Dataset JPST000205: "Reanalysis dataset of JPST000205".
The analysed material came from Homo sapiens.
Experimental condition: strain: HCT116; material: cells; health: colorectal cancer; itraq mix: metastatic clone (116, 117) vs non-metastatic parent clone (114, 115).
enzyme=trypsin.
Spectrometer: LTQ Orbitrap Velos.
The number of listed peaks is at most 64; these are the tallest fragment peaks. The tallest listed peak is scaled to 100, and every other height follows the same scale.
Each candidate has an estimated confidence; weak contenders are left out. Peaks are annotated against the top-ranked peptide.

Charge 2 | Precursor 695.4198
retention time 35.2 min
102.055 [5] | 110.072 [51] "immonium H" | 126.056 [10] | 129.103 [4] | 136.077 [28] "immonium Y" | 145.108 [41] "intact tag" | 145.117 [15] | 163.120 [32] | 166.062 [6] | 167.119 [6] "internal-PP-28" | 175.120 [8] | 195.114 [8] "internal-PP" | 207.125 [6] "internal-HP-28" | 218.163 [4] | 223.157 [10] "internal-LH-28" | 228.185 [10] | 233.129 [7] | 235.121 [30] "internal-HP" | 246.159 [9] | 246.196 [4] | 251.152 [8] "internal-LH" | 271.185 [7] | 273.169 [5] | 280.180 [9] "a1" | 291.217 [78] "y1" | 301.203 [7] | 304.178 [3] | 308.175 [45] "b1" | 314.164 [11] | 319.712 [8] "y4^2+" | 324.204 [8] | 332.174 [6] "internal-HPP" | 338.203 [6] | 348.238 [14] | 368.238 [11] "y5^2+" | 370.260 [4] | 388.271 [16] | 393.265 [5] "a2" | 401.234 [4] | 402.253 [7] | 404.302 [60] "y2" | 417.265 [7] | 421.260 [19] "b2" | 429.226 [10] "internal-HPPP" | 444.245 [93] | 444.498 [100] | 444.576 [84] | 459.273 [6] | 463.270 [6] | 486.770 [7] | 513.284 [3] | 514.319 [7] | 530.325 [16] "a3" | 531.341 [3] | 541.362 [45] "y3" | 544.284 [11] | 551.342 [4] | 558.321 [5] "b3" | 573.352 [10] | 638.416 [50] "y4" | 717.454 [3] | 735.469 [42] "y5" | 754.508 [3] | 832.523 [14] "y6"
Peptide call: [+144.1021]-YLHPPPHLK[+144.1021] (confidence 99%)
Mods: an iTRAQ 4-plex tag on the N-terminus and an iTRAQ 4-plex tag on K9; Elemental formula: C62[13C]6H104N16[15N]2O13; Error: +5.6 ppm